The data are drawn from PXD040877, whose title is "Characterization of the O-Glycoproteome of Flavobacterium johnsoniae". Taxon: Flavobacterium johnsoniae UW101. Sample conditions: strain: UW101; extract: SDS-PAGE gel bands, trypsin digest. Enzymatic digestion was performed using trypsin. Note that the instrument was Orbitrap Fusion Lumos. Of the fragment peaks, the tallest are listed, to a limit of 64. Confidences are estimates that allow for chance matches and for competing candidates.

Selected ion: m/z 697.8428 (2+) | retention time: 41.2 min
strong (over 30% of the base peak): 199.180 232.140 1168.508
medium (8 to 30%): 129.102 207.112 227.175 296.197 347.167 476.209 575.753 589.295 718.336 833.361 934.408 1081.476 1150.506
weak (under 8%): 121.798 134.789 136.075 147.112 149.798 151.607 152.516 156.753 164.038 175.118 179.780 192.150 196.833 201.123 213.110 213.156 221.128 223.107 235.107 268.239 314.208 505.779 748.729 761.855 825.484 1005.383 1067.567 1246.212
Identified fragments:
* 175.118 = y(1)
* 232.140 = y(2)
* 347.167 = y(3)
* 476.209 = y(4)
* 589.295 = y(5)
* 718.336 = y(6)
* 833.361 = y(7)
* 934.408 = y(8)
* 1081.476 = y(9)
* 1168.508 = y(10)
* 227.175 = b(2)
* 314.208 = b(3)
* 1150.506 = y(10)-H2O
* 575.753 = y(10)-H2O^2
* 296.197 = b(3)-H2O
* 199.180 = a(2)
* 201.123 = int. IS
* 207.112 = int. SF-CO
* 235.107 = int. SF
Peptide candidates:
1. LISFTDEIEN[Deamidated]GR (99%)
Monoisotopic mass: 1393.6725 Da; Error: -1.1 ppm; Bonds covered: 10 of 11; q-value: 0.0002; Measured neutral mass: 1393.671 Da; Residues the ladder does not order: none